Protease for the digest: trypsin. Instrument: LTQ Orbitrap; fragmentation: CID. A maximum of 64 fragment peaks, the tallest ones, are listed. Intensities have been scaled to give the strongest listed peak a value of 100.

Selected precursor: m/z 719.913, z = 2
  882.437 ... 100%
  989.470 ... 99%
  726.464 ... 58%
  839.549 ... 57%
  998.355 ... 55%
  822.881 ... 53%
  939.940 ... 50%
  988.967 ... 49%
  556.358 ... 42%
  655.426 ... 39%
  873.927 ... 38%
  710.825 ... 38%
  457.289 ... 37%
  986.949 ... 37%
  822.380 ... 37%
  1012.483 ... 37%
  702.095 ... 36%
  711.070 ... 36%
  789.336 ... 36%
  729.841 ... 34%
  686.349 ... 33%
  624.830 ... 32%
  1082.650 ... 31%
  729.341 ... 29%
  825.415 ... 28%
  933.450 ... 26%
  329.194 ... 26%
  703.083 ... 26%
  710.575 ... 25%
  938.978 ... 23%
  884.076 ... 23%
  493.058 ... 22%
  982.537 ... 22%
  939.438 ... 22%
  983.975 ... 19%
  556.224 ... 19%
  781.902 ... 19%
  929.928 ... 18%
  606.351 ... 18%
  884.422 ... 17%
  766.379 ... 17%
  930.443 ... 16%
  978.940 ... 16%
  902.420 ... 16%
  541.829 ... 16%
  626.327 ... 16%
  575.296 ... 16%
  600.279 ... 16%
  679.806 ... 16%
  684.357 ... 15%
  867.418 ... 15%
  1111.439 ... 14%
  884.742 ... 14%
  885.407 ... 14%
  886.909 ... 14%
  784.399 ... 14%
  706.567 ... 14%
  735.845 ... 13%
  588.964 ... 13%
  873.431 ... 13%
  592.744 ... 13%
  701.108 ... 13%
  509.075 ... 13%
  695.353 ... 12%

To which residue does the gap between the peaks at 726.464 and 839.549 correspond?
The step is 113.085; leucine or isoleucine (L/I) has residue mass 113.084 and matches it.

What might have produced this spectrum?
GAVEGWIAVVKPGR [high, 99%]

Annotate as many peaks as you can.
329.194 [y3]; 457.289 [y4]; 556.358 [y5]; 655.426 [y6]; 726.464 [y7]; 839.549 [y8]; 1082.650 [y10]; 541.829 [y10(2+)]; 606.351 [y11(2+)]; 600.279 [b6]; 784.399 [b8]; 982.537 [b10]; 695.353 [b7-H2O]